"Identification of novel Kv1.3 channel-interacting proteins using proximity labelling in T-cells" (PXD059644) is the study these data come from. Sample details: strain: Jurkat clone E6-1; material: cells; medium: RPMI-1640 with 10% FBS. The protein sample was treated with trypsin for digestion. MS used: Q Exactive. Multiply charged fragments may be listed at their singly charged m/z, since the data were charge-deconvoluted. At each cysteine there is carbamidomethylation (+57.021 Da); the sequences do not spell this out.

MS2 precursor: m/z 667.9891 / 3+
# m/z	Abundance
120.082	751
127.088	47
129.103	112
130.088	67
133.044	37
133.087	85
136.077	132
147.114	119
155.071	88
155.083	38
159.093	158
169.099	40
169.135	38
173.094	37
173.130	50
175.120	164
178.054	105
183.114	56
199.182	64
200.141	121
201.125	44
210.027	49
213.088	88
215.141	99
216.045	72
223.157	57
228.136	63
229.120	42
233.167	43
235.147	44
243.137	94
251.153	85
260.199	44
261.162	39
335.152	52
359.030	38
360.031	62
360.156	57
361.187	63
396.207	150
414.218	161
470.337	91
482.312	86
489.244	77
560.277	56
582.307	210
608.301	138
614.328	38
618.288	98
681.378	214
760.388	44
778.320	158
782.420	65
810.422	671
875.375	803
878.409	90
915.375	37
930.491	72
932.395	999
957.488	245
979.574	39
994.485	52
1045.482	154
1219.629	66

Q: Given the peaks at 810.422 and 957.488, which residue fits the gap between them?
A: Observed difference: 147.066. Matching residue: phenylalanine (F). Residue mass: 147.068.

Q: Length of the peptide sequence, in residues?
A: Residues: 17.

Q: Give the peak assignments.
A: y1 +R 175.120; y3 +GE 361.187; y4 +Q 489.244; y5 +E 618.288; y6 +C 778.320; y7 +P 875.375; y8 +G 932.395; y9 +L 1045.482; b2 +HI 251.153; b3 +Y 414.218; b5 +PA 582.307; b6 +V 681.378; b7 +E 810.422; b8 +F 957.488; y8-NH3 915.375; b3-H2O 396.207; a2 223.157; a7 782.420; int(GP-CO) 127.088; int(GP) 155.083; int(PA) 169.099; int(VE-CO) 201.125; int(VE) 229.120; int(FL-CO) 233.167; int(FL) 261.162; Imm-F 120.082; Imm-C(cam) 133.044; Imm-Y 136.077

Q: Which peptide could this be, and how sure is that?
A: HIYPAVEFLGPCEQGER (prob. 99%)

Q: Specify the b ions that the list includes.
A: b2, b3, b5, b6, b7 and b8.

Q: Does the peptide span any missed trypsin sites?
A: Count: 0.

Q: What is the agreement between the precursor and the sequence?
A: The calculated value is m/z 667.9878, and the resulting error is +2.0 ppm.

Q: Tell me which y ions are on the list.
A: y1, y3, y4, y5, y6, y7, y8 and y9.